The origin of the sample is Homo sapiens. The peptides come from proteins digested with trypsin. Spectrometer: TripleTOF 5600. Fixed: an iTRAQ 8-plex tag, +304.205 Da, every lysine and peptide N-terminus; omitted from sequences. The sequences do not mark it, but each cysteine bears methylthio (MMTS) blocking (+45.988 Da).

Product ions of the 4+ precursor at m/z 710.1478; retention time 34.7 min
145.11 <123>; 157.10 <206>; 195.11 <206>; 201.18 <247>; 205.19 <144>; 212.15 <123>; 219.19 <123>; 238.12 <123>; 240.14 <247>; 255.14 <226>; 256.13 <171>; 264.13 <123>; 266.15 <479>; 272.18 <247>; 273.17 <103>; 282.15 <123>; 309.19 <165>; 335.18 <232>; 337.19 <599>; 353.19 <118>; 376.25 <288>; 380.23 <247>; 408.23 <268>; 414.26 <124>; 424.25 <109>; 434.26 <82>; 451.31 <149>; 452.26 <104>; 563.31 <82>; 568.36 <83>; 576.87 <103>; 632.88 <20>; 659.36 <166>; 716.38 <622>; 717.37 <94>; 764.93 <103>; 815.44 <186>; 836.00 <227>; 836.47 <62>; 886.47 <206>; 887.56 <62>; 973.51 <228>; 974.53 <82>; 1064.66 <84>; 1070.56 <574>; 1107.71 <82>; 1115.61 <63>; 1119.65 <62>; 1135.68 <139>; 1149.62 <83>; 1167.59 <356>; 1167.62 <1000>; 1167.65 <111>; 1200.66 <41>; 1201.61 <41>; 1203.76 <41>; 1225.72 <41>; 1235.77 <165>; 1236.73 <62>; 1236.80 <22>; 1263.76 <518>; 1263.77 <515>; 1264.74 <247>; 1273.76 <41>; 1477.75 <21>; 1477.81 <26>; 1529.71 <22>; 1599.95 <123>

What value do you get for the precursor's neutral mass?
It comes to 2836.562 Da, via (m/z − 1.00728) × 4.

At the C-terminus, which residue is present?
R, that is, arginine.

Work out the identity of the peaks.
157.10 internal VG
195.11 internal PP
240.14 internal PAA
255.14 y2-NH3
264.13 internal PPS-H2O
266.15 internal PAP
272.18 y2
282.15 internal PPS
337.19 internal PPAA
353.19 internal APPS
376.25 b1
408.23 y9++
414.26 y4
568.36 b9++
659.36 y7
716.38 y8
815.44 y9
836.00 b15++
886.47 y10
973.51 y11
1064.66 b8
1070.56 y12
1135.68 b9
1149.62 y13-H2O
1167.62 y13
1235.77 a10
1263.76 b10
1477.75 y17
1599.95 b14

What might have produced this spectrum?
AAPRPAPVAQPPAAAPPSAVGSSAAAPR - high, 99%

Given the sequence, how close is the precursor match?
Calculated m/z 710.1476 implies an error of +0.2 ppm.